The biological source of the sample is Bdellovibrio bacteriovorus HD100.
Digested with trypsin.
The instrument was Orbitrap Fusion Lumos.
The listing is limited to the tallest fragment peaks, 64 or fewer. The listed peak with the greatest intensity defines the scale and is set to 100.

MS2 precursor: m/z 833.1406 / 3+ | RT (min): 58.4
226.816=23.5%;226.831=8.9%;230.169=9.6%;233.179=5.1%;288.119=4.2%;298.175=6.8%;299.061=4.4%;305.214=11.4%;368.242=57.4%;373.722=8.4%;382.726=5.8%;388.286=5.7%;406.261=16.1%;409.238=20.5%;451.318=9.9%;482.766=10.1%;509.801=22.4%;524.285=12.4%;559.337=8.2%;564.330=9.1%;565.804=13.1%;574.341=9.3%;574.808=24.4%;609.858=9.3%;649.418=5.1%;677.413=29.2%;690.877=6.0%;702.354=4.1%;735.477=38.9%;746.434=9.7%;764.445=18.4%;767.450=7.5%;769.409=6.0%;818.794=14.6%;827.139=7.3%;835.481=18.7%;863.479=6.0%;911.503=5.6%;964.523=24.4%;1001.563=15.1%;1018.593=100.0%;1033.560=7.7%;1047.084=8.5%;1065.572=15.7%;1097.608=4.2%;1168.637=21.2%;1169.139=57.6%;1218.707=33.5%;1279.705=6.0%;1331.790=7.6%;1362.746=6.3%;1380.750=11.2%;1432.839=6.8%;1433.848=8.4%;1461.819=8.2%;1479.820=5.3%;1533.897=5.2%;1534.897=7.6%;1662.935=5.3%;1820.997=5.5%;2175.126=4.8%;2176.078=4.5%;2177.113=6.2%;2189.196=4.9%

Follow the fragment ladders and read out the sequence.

For the precursor at m/z 833.1406 in charge state 3+, the neutral mass is 2496.400 Da.

The y series is read from the C-terminus and starts from water plus a proton (19.018):
y1 451.318: +432.300 = K(+304.21)
y3 735.477: +284.159 = a gap that fits Q + R (order open)
y(n) 1018.593: +283.116 = a gap that fits P + W (order open)
y(n) 1218.707: +200.114 = a gap that fits L/I + S, or T + V (order open)
y(n) 1331.790: +113.083 = L/I
y(n) 1432.839: +101.049 = T
y(n) 1533.897: +101.058 = T
y(n) 1662.935: +129.038 = E
y(n) 1820.997: +158.062 = a gap that fits A + S, or G + T (order open)
From the final y ion to the full peptide (MH+): 676.41 = residues not identified by this step

b ladder, read from the N-terminal end, beginning with a proton (1.007):
b1 406.261: +405.254 = T with the terminal +304.21
b3 564.330: +158.069 = a gap that fits A + S, or G + T (order open)
b4 677.413: +113.083 = L/I
b5 764.445: +87.032 = S
b6 835.481: +71.036 = A
b7 964.523: +129.042 = E
b8 1065.572: +101.049 = T
b10 1279.705: +214.133 = a gap that fits L/I + T (order open)
b11 1380.750: +101.045 = T
b12 1479.820: +99.070 = V

Combined: [TMTpro]-T[gap 158.069]LSAETTLTV[gap 283.116][gap 284.159]K[TMTpro]. These steps give only the mass of each gap. Mass does not tell L from I, so L stands for either.

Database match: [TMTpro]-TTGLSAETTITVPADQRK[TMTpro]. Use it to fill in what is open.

158.069 Da is TG, whose residues add up to 158.069.
283.116 Da is PAD, whose residues add up to 283.117.
284.159 Da is QR, whose residues add up to 284.160.
Total: 2496.404 Da calculated, 2496.400 Da from the precursor.

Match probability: 99%
Annotated peaks:
| m/z | ion |
|---|---|
| 451.318 | y1 +K[TMTpro] |
| 735.477 | y3 +QR |
| 368.242 | y3(2+) |
| 1018.593 | y6 +PAD |
| 509.801 | y6(2+) |
| 559.337 | y7(2+) +V |
| 1218.707 | y8 +T |
| 609.858 | y8(2+) |
| 1331.790 | y9 +I |
| 1432.839 | y10 +T |
| 1533.897 | y11 +T |
| 767.450 | y11(2+) |
| 1662.935 | y12 +E |
| 1820.997 | y14 +SA |
| 406.261 | b1 +[TMTpro]-T |
| 564.330 | b3 +TG |
| 677.413 | b4 +L |
| 764.445 | b5 +S |
| 835.481 | b6 +A |
| 964.523 | b7 +E |
| 1065.572 | b8 +T |
| 1279.705 | b10 +TI |
| 1380.750 | b11 +T |
| 1479.820 | b12 +V |
| 1001.563 | y6-NH3 |
| 746.434 | b5-H2O |
| 1362.746 | b11-H2O |
| 1461.819 | b12-H2O |
| 649.418 | a4 |
| 827.139 | precursor-H2O(3+) |
| 288.119 | SAE internal |
| 298.175 | TVP internal |
| 305.214 | whole tag |
| 1433.848 | y10 13C |
| 1534.897 | y11 13C |